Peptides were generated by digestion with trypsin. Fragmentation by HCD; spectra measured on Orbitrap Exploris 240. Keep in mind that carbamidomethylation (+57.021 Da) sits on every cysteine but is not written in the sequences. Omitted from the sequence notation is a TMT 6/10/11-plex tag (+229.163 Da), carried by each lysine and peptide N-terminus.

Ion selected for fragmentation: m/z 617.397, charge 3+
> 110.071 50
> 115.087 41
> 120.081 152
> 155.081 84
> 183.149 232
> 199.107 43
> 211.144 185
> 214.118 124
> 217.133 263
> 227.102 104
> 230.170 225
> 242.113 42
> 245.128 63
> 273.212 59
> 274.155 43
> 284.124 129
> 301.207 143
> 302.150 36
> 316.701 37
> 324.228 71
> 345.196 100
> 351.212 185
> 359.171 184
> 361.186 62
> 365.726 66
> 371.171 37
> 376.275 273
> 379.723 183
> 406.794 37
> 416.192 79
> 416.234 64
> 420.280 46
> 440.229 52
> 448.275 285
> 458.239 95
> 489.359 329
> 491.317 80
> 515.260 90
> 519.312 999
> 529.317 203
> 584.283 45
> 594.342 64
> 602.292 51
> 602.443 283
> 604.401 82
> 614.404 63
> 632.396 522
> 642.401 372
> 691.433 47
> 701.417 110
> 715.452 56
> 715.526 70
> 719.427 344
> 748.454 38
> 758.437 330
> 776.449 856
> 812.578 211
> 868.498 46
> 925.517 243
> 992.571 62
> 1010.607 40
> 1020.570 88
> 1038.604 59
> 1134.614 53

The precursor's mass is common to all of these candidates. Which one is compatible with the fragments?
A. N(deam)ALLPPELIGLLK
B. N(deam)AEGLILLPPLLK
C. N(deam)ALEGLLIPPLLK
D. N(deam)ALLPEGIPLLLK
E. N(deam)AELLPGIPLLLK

Choice D, N(deam)ALLPEGIPLLLK. Looking at matched b and y ions, we get 7 for A, 6 for B, 6 for C, 13 for D and 11 for E.

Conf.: 99%
Annotated peaks: 376.275 [y1]; 489.359 [y2]; 602.443 [y3]; 715.526 [y4]; 812.578 [y5]; 406.794 [y5++]; 345.196 [b1]; 416.234 [b2]; 529.317 [b3]; 642.401 [b4]; 868.498 [b6]; 925.517 [b7]; 1038.604 [b8]; 614.404 [a4]; 1010.607 [a8]; 284.124 [internal PEG]; 324.228 [internal LLP]; 230.170 [intact tag]